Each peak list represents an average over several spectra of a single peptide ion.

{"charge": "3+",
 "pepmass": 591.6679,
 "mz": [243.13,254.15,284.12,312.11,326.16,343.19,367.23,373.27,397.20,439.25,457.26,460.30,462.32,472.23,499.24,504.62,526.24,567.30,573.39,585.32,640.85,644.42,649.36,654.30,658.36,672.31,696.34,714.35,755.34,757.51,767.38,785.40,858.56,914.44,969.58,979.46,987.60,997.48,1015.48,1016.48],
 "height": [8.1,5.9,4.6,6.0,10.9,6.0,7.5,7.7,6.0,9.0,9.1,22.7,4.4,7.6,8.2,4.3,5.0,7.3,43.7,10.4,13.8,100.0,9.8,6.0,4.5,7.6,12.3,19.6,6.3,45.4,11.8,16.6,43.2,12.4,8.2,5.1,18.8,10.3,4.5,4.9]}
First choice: ELTLQ[+0.9840]EAETIALSILK (99%)
Modified residues: deamidation on Q5
Chemical formula: C79H137N17O28
Calculated monoisotopic mass: 1771.9819 Da
Order not fixed by the main ion series: E1-L2, T3-L4, Q5-A7, I14-K16
Peak annotations: 243.13 b2, 326.16 b3-H2O, 373.27 y3, 439.25 b4-H2O, 457.26 b4, 460.30 y4, 573.39 y5, 644.42 y6, 757.51 y7, 858.56 y8, 969.58 y9-H2O, 987.60 y9

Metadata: The sample originates from Zea mays. Peptides were fragmented with CID.